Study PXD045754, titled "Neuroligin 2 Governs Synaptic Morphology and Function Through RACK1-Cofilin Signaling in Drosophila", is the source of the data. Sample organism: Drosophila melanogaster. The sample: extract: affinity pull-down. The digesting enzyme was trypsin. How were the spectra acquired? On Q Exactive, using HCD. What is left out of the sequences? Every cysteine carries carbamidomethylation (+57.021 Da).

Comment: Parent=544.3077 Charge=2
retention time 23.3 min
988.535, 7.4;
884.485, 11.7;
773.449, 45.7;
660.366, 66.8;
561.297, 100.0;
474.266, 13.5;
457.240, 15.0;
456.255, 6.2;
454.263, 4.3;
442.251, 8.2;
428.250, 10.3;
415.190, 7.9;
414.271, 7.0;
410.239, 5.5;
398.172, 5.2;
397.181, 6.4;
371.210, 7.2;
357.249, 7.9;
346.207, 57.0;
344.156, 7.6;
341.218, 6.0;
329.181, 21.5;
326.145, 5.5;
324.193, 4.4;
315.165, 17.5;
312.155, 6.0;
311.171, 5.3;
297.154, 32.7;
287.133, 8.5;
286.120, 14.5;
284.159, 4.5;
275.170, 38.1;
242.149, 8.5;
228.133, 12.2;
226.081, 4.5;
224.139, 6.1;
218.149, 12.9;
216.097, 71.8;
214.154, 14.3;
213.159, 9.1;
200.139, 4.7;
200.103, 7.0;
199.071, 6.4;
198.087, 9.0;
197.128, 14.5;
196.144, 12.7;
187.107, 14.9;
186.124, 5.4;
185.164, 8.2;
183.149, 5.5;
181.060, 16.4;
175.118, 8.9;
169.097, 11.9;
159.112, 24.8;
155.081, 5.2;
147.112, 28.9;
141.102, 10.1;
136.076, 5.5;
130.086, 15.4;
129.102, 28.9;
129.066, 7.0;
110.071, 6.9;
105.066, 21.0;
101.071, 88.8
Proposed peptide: VSQLVSQAGAK
Probability: 99%
Modifications: none
Elemental formula: C46H82N14O16
Monoisotopic mass: 1086.6033 Da
Error: -2.3 ppm
Matched intensity: 78%
Bond coverage: 10 of 10
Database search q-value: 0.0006
Organism: Drosophila melanogaster
Order not shown by the fragments: none
Ions assigned: Q immonium 101.07, int. AG 129.07, y1-H2O 129.10, y1-NH3 130.09, y1 147.11, a2 159.11, b2-H2O 169.10, int. LV-CO 185.16, b2 187.11, int. SQ-H2O 198.09, int. QA 200.10, y2-H2O 200.14, int. LV 213.16, int. QL-CO 214.15, int. SQ 216.10, y2 218.15, int. QL 242.15, y3 275.17, int. SQA 287.13, b3-H2O 297.15, b3 315.17, y4-NH3 329.18, int. QLV 341.22, int. SQAG 344.16, y4 346.21, b4-H2O 410.24, b4 428.25, y9-H2O^2 442.25, y5-NH3 457.24, y5 474.27, y6 561.30, y7 660.37, y8 773.45, y9-NH3 884.49, y10 988.54